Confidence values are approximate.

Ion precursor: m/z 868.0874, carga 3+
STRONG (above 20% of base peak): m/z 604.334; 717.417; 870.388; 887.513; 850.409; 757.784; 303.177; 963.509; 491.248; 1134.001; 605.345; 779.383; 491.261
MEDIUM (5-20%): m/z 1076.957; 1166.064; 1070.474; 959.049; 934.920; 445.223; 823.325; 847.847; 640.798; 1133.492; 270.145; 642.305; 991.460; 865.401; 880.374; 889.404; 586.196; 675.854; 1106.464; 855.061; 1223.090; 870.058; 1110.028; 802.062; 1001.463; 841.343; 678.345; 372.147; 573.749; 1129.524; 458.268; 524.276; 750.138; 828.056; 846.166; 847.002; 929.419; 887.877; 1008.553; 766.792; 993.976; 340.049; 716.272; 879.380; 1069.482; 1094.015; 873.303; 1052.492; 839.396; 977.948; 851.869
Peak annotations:
303.177 y3
491.261 y5
524.276 y10^2
604.334 y6
717.417 y7
887.513 y9
934.920 b18-17^2
991.460 b19-17^2
1008.553 b10
1052.492 y20^2
1166.064 y22^2
Call: GTINLSTAHIDTEDSC(+57.02)GILLTSGAR [90%]
Monoisotopic mass: 2601.2704 Da
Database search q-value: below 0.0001
Precursor neutral mass: 2601.240 Da
Stretches of unproven order: G1-I3, N4-L5, S6-I10, D11-S15, G17-I18, T21-S22, G23-R25

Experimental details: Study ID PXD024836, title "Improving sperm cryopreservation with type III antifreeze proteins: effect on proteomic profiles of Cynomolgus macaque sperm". The sample: organism: Macaca fascicularis; material: sperm. Proteins were subjected to digestion with trypsin. Instrument = timsTOF Pro.